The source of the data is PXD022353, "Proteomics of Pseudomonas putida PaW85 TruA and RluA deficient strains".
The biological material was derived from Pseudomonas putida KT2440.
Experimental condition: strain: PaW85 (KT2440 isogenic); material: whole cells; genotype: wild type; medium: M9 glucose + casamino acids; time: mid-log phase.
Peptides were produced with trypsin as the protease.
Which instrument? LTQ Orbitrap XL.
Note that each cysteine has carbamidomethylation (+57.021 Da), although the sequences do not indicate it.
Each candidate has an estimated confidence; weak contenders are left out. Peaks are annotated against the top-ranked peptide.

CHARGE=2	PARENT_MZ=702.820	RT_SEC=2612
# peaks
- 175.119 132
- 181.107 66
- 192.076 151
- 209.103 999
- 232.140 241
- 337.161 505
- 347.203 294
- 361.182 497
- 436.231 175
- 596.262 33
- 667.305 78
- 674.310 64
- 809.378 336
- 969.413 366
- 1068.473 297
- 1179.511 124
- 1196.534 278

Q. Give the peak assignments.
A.
175.12 y1 +R
347.20 y3 +AT
809.38 y7
969.41 y8 +C
1068.47 y9 +V
1196.53 y10 +Q
667.31 y11++ +H
209.10 b2 +AH
337.16 b3 +Q
436.23 b4 +V
596.26 b5 +C
1179.51 y10-NH3
181.11 a2

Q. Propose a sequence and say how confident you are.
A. AHQVCPYSN(+0.98)ATR
Estimated confidence: 0.95

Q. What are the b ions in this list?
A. b2, b3, b4 and b5.

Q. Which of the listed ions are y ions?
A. y1, y3, y7, y8, y9, y10 and y11.

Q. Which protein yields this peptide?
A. Organic hydroperoxide resistance protein (ohr, Q88LR9), residues 120 to 131.

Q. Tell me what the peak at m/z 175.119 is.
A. The signal at m/z 175.119 is annotated y1: the last residue (R), charge 1+.